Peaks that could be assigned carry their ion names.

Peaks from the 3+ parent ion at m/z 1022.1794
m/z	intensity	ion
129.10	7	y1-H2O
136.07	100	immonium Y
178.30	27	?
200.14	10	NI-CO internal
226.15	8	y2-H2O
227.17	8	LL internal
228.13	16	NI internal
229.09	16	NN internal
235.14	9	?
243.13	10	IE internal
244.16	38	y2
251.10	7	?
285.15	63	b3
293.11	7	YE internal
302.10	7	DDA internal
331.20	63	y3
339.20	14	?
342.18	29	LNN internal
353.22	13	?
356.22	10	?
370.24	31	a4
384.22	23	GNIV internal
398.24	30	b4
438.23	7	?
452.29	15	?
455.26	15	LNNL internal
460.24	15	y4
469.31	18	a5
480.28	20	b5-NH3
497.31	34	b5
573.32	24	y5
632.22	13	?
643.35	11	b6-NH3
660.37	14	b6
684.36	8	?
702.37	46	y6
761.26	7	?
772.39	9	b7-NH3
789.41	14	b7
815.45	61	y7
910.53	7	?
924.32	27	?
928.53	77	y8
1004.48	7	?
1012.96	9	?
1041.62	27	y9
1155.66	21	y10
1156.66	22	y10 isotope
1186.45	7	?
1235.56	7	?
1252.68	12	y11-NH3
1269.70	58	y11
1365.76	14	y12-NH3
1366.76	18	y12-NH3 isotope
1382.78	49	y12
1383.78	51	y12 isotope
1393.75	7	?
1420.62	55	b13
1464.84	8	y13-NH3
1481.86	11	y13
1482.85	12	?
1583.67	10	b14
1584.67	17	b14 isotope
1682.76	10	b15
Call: LGNIVYESQDDADYVLNNLLIELESPK (confident)
Modified residues: none | Matched intensity: 85% | Cleavages seen: 18 of 26 | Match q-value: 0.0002 | Observed mass: 3063.516 Da | Stretches of unproven order: L1-N3, S8-D13, P26-K27

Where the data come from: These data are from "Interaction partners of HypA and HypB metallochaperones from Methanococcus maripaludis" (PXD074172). The sample originates from Methanococcus maripaludis. Sample conditions: material: Strep-Tactin affinity-purified protein complexes. The digesting enzyme was trypsin. The instrument was Orbitrap Fusion Lumos.